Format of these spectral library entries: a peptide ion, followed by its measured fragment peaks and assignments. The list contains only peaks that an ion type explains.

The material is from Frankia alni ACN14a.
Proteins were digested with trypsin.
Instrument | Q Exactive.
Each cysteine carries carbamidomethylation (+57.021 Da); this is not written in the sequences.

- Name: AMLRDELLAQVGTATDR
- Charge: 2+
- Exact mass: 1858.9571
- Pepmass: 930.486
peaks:
158.092 <7> = y1-NH3
175.090 <6> = a2
175.119 <100> = y1
203.085 <6> = b2
374.165 <7> = y3-NH3
472.272 <13> = b4
587.298 <24> = b5
620.299 <17> = y6
716.335 <16> = b6
719.364 <13> = y7
812.395 <9> = b7-NH3
829.433 <12> = b7
847.422 <12> = y8
918.458 <29> = y9
921.483 <50> = p-H2O++
942.506 <13> = b8
1013.548 <13> = b9
1031.554 <22> = y10
1141.606 <12> = b10
1144.639 <26> = y11
1240.669 <13> = b11
1273.676 <23> = y12
1388.701 <19> = y13
1685.854 <69> = b16
Posterior probability: 99%

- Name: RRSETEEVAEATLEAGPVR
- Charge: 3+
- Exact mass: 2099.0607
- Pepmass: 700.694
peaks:
175.119 <71> = y1
265.146 <21> = b4++
380.191 <28> = b6++
428.261 <31> = y4
444.712 <100> = b7++
494.246 <40> = b8++
499.298 <66> = y5
529.764 <35> = b9++
594.287 <92> = b10++
628.340 <58> = y6
629.806 <36> = b11++
671.321 <18> = b12-H2O++
680.332 <32> = b12++
694.692 <46> = p-H2O+++
736.874 <25> = b13++
741.426 <38> = y7
801.392 <51> = b14++
842.474 <63> = y8
865.426 <25> = b16++
871.385 <25> = b7-NH3
913.510 <49> = y9
963.980 <14> = y18-NH3++
1042.552 <42> = y10
1113.597 <42> = y11
1212.653 <16> = y12
Posterior probability: 99%

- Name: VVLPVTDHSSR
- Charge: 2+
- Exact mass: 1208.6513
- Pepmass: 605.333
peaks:
86.097 <45> = imm L/I
110.072 <8> = imm H
169.134 <22> = internal PV-CO
171.149 <49> = a2
175.119 <14> = y1
197.129 <17> = internal PV
199.144 <100> = b2
211.144 <7> = internal LP
312.229 <6> = b3
351.662 <6> = y6++
401.197 <7> = y7++
440.717 <10> = y8-H2O++
449.723 <88> = y8++
486.242 <32> = y4
506.264 <21> = y9++
601.269 <6> = y5
702.318 <33> = y6
801.383 <15> = y7
880.431 <5> = y8-H2O
881.418 <5> = y8-NH3
898.438 <99> = y8
1011.523 <16> = y9
Posterior probability: 99%